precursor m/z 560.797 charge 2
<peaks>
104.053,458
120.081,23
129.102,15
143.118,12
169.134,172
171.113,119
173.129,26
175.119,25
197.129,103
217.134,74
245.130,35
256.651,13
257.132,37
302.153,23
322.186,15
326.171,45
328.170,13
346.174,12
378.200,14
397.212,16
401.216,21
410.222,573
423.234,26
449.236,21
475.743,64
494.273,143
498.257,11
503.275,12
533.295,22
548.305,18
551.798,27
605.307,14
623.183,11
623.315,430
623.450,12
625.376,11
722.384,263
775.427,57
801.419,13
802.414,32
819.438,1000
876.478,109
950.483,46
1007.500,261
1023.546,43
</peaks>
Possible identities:
1. IGMPVEATFR | very strong, 99%
Modified residues: none; Formula: C50H81N13O14S; Intensity explained: 87%; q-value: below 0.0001; From protein: Transcriptional regulator (MMP1213, Q6LXY1); Species: Methanococcus maripaludis; Measured neutral mass: 1119.579 Da
Interpreted peaks:
<peaks>
104.053,458 = M immonium
120.081,23 = F immonium
129.102,15 = unknown
143.118,12 = a2
169.134,172 = int PV-CO
171.113,119 = b2
173.129,26 = unknown
175.119,25 = y1
197.129,103 = int PV
217.134,74 = unknown
245.130,35 = unknown
256.651,13 = unknown
257.132,37 = unknown
302.153,23 = b3
322.186,15 = y2
326.171,45 = int PVE
328.170,13 = int MPV
346.174,12 = unknown
378.200,14 = unknown
397.212,16 = int PVEA
401.216,21 = y7-H2O 2+
410.222,573 = y7 2+
423.234,26 = y3
449.236,21 = unknown
475.743,64 = y8 2+
494.273,143 = y4
498.257,11 = int PVEAT
503.275,12 = unknown
533.295,22 = unknown
548.305,18 = unknown
551.798,27 = unknown
605.307,14 = y5-H2O
623.183,11 = unknown
623.315,430 = y5
623.450,12 = unknown
625.376,11 = unknown
722.384,263 = y6
775.427,57 = unknown
801.419,13 = y7-H2O
802.414,32 = y7-NH3
819.438,1000 = y7
876.478,109 = unknown
950.483,46 = y8
1007.500,261 = y9
1023.546,43 = unknown
</peaks>

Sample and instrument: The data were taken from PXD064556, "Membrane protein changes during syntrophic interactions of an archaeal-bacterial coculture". Organisms in this study: Nitratidesulfovibrio vulgaris str. Hildenborough and Methanococcus maripaludis S2. Experimental condition: treatment: monoculture; material: whole cells; medium: CCMA medium, anaerobic, 37 °C; time: stationary phase. Digest: trypsin. Fragmentation by HCD; spectra measured on Orbitrap Exploris 480.